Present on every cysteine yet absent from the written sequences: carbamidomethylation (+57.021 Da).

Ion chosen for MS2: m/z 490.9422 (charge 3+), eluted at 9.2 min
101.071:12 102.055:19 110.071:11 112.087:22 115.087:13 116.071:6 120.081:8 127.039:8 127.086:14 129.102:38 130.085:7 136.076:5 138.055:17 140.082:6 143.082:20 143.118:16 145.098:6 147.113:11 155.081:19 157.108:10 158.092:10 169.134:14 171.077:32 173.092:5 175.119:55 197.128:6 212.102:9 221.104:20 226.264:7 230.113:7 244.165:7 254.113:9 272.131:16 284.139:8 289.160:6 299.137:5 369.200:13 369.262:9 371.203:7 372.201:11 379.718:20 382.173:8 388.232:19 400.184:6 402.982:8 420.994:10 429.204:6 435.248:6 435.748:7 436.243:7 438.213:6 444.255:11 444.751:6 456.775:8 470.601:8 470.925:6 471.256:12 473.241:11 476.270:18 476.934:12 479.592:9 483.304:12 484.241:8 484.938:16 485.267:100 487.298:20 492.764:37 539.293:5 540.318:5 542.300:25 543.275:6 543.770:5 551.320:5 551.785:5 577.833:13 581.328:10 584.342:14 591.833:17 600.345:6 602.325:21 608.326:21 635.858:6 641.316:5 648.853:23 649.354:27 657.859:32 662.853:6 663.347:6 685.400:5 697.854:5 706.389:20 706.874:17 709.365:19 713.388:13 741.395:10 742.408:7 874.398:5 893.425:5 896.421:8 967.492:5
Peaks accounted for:
p-NH3^3	485.267
y1	175.119
b8^2	492.764
y11^2	657.859
y11-NH3^2	649.354
b9^2	542.300
b11^2	648.853
imm. R-NH3	112.087
y5	602.325
y10^2	608.326
y4	487.298
y6^2	379.718
y3	388.232
imm. E	102.055
b10^2	591.833
y2-NH3	272.131
p-H2O^3	484.938
b6	713.388
b4	483.304
y1-H2O	157.108
y6-NH3	741.395
y1-NH3	158.092
b3	369.262
b2-NH3^2	120.081
y3-NH3	371.203
y2	289.160
y9-NH3^2	543.275
b7^2	435.248
a6	685.400
b8-NH3	967.492
y9^2	551.785
Possible identities:
- RVLNTERDVVNR (0.99)
Mass error: -1.0 ppm
Matched intensity: 46%
Observed mass: 1469.805 Da

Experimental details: Digestion was done with trypsin. Measurements were performed with Orbitrap Exploris 480 as the instrument.